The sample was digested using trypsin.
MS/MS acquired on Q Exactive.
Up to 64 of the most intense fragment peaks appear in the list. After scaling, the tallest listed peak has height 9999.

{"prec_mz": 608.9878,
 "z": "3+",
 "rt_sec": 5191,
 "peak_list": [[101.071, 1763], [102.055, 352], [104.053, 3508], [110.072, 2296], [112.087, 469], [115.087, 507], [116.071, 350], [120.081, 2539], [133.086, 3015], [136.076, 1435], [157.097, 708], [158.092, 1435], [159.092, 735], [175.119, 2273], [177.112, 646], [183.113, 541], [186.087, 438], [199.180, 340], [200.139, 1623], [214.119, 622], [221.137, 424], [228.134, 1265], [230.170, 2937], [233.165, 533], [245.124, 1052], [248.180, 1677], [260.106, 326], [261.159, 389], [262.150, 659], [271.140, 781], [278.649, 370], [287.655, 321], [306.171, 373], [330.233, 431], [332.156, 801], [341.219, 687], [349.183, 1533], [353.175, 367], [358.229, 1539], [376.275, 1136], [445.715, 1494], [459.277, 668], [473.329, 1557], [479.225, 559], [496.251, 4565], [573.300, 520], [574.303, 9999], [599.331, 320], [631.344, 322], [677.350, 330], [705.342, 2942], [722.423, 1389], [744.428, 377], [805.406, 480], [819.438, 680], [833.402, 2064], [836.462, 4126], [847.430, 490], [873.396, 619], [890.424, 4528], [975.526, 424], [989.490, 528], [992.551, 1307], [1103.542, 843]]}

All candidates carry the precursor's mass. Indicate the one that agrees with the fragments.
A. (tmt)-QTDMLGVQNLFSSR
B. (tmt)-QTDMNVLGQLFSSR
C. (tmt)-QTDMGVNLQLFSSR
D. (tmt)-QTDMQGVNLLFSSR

D fits best.

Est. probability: 0.99
Peaks accounted for: 175.119 y1, 262.150 y2, 349.183 y3, 496.251 y4, 722.423 y6, 836.462 y7, 992.551 y9, 358.229 b1, 459.277 b2, 574.303 b3, 705.342 b4, 833.402 b5, 890.424 b6, 989.490 b7, 1103.542 b8, 158.092 y1-NH3, 245.124 y2-NH3, 332.156 y3-NH3, 479.225 y4-NH3, 819.438 y7-NH3, 975.526 y9-NH3, 873.396 b6-NH3, 330.233 a1, 677.350 a4, 805.406 a5, 157.097 int(GV), 186.087 int(QG), 200.139 int(NL-CO), 214.119 int(VN), 228.134 int(NL), 233.165 int(LF-CO), 260.106 int(MQ), 261.159 int(LF), 271.140 int(GVN), 341.219 int(NLL), 101.071 Imm-Q, 104.053 Imm-M, 112.087 Imm-R-NH3, 120.081 Imm-F, 230.170 cleaved tag